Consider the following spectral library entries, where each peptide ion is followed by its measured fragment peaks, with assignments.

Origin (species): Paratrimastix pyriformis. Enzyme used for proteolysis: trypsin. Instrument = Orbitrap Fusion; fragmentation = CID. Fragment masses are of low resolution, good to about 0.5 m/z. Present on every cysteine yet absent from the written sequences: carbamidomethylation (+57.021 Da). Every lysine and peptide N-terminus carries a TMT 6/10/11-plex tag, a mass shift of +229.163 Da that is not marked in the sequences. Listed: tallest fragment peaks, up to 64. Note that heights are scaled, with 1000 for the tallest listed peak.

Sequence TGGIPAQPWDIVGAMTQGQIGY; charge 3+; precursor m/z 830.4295
239.01  70 <y2> | 297.09  69 | 352.22  123 <y3> | 399.13  64 | 415.11  50 |
537.13  57 <y5> | 558.24  365 <b4> | 559.19  94 <b4 M+1> | 626.78  104 <b10^2+> | 665.22  95 <y6> |
674.09  41 | 683.30  168 <b11^2+> | 683.97  155 | 695.27  59 | 699.15  82 |
713.54  43 | 726.39  43 <b6> | 732.74  142 <b12^2+> | 733.47  161 | 745.30  54 |
751.25  125 | 751.91  47 | 761.67  226 <b13^2+> | 766.19  123 <y7> | 770.02  147 |
770.65  198 | 787.31  73 | 796.58  80 | 797.41  365 <b14^2+> | 802.10  37 |
810.14  54 | 813.40  51 | 818.63  66 | 819.42  79 | 844.38  67 |
854.52  322 <b7> | 855.41  119 <b7 M+1> | 862.83  119 <b15^2+> | 892.31  44 | 897.38  56 <y8> |
904.30  81 | 913.07  130 <b16^2+> | 913.94  64 | 968.66  43 | 969.45  43 |
977.19  72 <b17^2+> | 977.93  48 | 1005.82  104 <b18^2+> | 1006.64  48 | 1014.43  37 |
1025.50  128 <y10> | 1026.45  101 <y10 M+1> | 1060.50  37 <b19-H2O^2+> | 1061.47  44 | 1070.10  222 |
1117.76  52 | 1124.69  54 <y11> | 1126.60  1000 | 1155.10  215 <b21^2+> | 1464.88  65 <b12> |
1465.82  55 <b12 M+1> | 1580.96  74 | 1581.80  48 | 1725.03  43
Confidence: very strong

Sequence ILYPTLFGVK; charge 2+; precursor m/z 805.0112
230.22  80 | 315.28  79 <a1> | 343.22  199 <b1> | 343.99  64 | 376.34  306 <y1> |
456.43  501 <b2> | 475.47  58 <y2> | 532.40  152 <y3> | 590.39  96 | 591.34  142 <a3> |
619.35  607 <b3> | 631.36  116 | 632.37  71 | 640.70  58 | 661.14  136 |
679.40  173 <y4> | 695.97  140 | 718.94  75 | 721.46  117 | 722.85  64 |
723.68  57 | 727.88  67 | 730.95  62 | 731.74  57 | 756.75  71 |
764.82  56 | 766.75  81 | 773.72  55 | 775.20  66 | 777.45  64 |
778.35  64 | 783.08  56 | 784.35  58 | 786.05  92 | 787.06  138 |
789.94  57 | 792.98  406 <y5> | 795.93  139 <parent-H2O^2+> | 817.52  64 <b5> | 855.54  109 |
893.50  63 <y6> | 902.79  77 | 907.83  93 | 912.47  146 <b6-H2O> | 930.65  156 <b6> |
969.05  67 | 971.47  59 | 972.57  90 <y7-H2O> | 985.16  56 | 990.62  1000 <y7> |
1010.36  81 | 1018.95  65 | 1019.56  93 | 1077.73  87 <b7> | 1084.37  88 |
1150.55  53 | 1151.47  66 | 1153.81  379 <y8> | 1233.82  78 <b9> | 1266.86  306 <y9> |
1379.88  61 | 1450.88  58 | 1453.89  108 | 1454.97  65
Confidence: very strong

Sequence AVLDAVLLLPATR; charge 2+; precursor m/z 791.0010
230.22  101 | 273.28  77 <a1> | 301.25  253 <b1> | 372.34  68 <a2> | 376.22  77 |
400.23  266 <b2> | 414.19  71 | 427.10  91 | 444.25  248 <y4> | 513.35  221 <b3> |
557.26  201 <y5> | 575.27  104 | 597.15  57 | 597.80  63 | 598.51  78 |
628.28  946 <b4> | 629.42  74 <b4 M+1> | 670.45  175 <y6> | 674.87  89 | 675.54  65 |
699.36  235 <b5> | 725.16  91 | 726.33  182 | 727.41  148 | 730.33  89 |
739.65  73 | 742.57  93 | 769.27  56 | 770.06  70 | 779.50  125 |
781.76  166 | 783.38  250 <y7> | 798.41  259 <b6> | 854.45  109 | 855.56  110 |
865.05  60 | 882.71  221 <y8> | 902.39  64 | 911.61  361 <b7> | 912.58  57 <b7 M+1> |
915.37  70 | 926.37  69 | 953.72  1000 <y9> | 963.89  122 | 984.65  99 |
986.26  133 | 1022.46  58 | 1024.72  426 <b8> | 1044.74  104 | 1068.66  350 <y10> |
1069.88  70 | 1077.12  97 | 1137.95  256 <b9> | 1167.77  62 | 1181.72  463 <y11> |
1182.81  58 <y11 M+1> | 1238.90  61 | 1280.88  279 <y12> | 1351.89  103 | 1406.90  85 <b12> |
1422.94  89 | 1423.94  95 | 1425.89  160 | 1426.88  279
Confidence: very strong

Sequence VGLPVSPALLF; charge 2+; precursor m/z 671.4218
279.32  35 <y2> | 377.26  11 | 393.37  11 | 413.13  21 | 431.24  11 |
431.99  11 | 475.63  42 | 482.18  23 | 495.76  10 | 499.30  144 <b3> |
532.27  465 | 536.41  12 | 557.36  46 | 560.26  45 <y5> | 561.07  16 <y5 M+1> |
588.83  1000 | 589.54  15 | 590.18  30 | 591.32  72 | 604.25  17 |
608.06  15 | 609.84  14 | 619.19  10 | 621.19  17 | 631.55  34 |
633.01  11 | 635.26  17 | 639.28  20 | 647.26  29 <y6> | 653.51  98 |
656.15  19 | 659.63  29 | 662.57  58 <parent-H2O^2+> | 678.39  55 | 695.31  56 <b5> |
699.15  10 | 709.50  11 | 712.14  11 | 745.15  14 | 780.33  37 |
781.30  18 | 782.39  85 <b6> | 843.56  46 <y8> | 920.57  11 | 946.87  13 |
950.57  27 <b8> | 966.38  14 | 1001.29  12 | 1063.62  93 <b9> | 1064.53  11 <b9 M+1>
Confidence: very strong

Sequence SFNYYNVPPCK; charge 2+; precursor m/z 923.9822
373.15  37 | 376.24  37 <y1> | 536.26  44 <y2> | 550.31  30 <a3> | 578.19  57 <b3> |
633.30  82 <y3> | 666.12  31 | 669.50  24 | 697.34  44 | 699.31  38 |
709.51  38 | 713.43  46 | 730.33  1000 <y4> | 731.55  57 | 741.26  78 <b4> |
751.85  30 | 771.48  31 | 779.68  33 | 789.92  31 | 819.68  24 |
826.22  57 | 829.69  64 | 836.26  30 | 837.14  35 | 869.11  26 |
871.71  30 | 874.39  75 | 876.37  43 <a5> | 881.85  22 | 885.60  30 |
888.04  29 | 889.94  23 | 891.67  135 | 893.09  28 | 897.28  26 |
899.04  27 | 902.60  96 | 903.59  43 | 904.35  49 <b5> | 905.15  66 |
906.06  30 | 906.79  34 | 912.12  34 | 915.12  218 <parent-H2O^2+> | 943.39  34 <y6> |
1018.59  213 <b6> | 1022.62  30 | 1036.58  25 | 1073.67  30 | 1089.53  71 |
1091.67  23 | 1100.26  26 | 1106.69  36 <y7> | 1117.87  743 <b7> | 1214.68  22 <b8> |
1215.72  23 | 1269.85  23 | 1271.03  25 | 1275.01  23 | 1471.55  27 <b10> |
1688.77  25 | 1689.80  38 | 1691.58  48 | 1692.86  24
Confidence: very strong